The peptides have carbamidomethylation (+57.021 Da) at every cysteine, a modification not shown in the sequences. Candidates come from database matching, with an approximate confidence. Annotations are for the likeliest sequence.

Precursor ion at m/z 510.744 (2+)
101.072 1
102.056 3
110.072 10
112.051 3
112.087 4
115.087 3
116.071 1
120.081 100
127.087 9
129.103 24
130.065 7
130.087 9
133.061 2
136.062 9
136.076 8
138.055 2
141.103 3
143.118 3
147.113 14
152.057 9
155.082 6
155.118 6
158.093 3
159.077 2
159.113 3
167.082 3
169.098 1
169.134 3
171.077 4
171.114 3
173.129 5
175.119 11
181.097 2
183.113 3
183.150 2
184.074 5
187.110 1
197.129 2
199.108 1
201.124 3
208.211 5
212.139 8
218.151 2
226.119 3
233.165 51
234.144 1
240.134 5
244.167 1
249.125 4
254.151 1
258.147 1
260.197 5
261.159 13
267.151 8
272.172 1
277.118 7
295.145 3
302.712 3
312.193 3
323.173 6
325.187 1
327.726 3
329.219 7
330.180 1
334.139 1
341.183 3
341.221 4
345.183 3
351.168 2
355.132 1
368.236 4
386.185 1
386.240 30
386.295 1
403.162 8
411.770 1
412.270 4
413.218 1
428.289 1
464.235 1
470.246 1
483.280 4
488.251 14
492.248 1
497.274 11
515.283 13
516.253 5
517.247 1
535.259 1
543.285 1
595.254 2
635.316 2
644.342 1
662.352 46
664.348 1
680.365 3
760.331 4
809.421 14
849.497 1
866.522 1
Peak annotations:
mz,ion
120.081,imm. F
233.165,a2
662.352,y6-H3PO4
386.240,y4-H3PO4
129.103,y1-H2O
809.421,y7-H3PO4
147.113,y1
261.159,b2
515.283,y5-H3PO4
130.087,y1-NH3
267.151,FF-CO internal
277.118,FE internal
329.219,y3-H3PO4
260.197,y2
760.331,y6
249.125,FE-CO internal
102.056,imm. E
295.145,FF internal
595.254,y5-H2O
258.147,y5-H3PO4++
334.139,FEG internal
Best hit: IFFEGS[+79.9663]IK
Estimated confidence: near certain
Modifications: phosphorylation on S6
Elemental formula: C46H70N9O15P
Calculated mass: 1019.4729 Da
Matched intensity: 57%
Bond coverage: 3 of 7
Order not shown by the fragments: I1-F2, F3-S6

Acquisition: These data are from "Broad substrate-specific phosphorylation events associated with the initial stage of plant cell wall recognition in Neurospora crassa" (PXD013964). Sample species: Neurospora crassa. The digestion used trypsin. Instrument of acquisition: Q Exactive.